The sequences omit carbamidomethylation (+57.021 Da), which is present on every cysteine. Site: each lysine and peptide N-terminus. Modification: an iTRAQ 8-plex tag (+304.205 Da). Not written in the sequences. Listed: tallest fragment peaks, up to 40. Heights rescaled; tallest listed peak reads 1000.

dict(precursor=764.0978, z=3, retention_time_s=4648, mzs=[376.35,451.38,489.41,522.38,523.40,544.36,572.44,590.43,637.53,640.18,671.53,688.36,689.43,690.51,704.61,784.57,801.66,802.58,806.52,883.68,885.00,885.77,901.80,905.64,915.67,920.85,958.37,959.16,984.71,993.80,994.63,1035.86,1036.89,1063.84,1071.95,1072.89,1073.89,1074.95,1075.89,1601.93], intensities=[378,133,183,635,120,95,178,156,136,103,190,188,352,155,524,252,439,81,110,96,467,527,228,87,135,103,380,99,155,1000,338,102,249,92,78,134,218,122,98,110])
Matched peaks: none made
Ranked matches: unknown
Neutral mass: 2289.272 Da

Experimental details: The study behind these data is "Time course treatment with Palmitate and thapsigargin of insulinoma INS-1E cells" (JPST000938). The analysed material came from Rattus rattus. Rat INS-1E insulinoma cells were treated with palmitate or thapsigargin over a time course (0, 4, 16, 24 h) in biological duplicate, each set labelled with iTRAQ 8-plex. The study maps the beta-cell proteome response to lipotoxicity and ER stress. Sample details: material: INS-1E insulinoma cells; strain: INS-1E. The protease used was trypsin. Fragmentation was carried out by CID, with LTQ Orbitrap Velos as the instrument. Fragment masses are of low resolution, good to about 0.5 m/z.